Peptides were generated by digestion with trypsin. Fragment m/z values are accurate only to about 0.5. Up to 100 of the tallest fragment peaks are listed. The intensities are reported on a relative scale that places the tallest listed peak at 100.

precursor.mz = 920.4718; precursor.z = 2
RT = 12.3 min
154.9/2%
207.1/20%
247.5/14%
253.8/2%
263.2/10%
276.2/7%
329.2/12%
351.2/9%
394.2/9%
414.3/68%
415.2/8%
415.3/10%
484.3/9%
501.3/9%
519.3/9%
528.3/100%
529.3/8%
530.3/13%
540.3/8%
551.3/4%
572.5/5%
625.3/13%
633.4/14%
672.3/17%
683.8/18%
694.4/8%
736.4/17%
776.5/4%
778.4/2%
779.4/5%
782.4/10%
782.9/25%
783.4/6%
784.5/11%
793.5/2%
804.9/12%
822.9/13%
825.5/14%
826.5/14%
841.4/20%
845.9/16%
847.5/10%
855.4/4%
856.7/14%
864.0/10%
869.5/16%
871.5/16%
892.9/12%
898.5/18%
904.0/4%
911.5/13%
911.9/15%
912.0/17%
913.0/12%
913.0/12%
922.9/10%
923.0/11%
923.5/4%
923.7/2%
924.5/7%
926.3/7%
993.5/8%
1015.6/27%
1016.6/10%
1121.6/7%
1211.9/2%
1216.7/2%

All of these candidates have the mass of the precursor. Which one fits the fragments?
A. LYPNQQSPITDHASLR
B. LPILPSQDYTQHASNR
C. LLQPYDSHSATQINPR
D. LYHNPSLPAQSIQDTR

It is D, LYHNPSLPAQSIQDTR. Matched b and y ion counts: 4 for A, 2 for B, 3 for C and 14 for D.

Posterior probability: 99%
Ion assignments:
b4: 528.3
b3: 414.3
y9: 1015.6
b7: 825.5
b5: 625.3
precursor-H2O++: 911.5
y14++: 782.4
y9 13C: 1016.6
y7: 847.5
y15++: 864.0
y4: 519.3
y4-H2O: 501.3
b6-H2O: 694.4
b3 13C: 415.2
b9: 993.5
b4 13C: 529.3
y2: 276.2
b10: 1121.6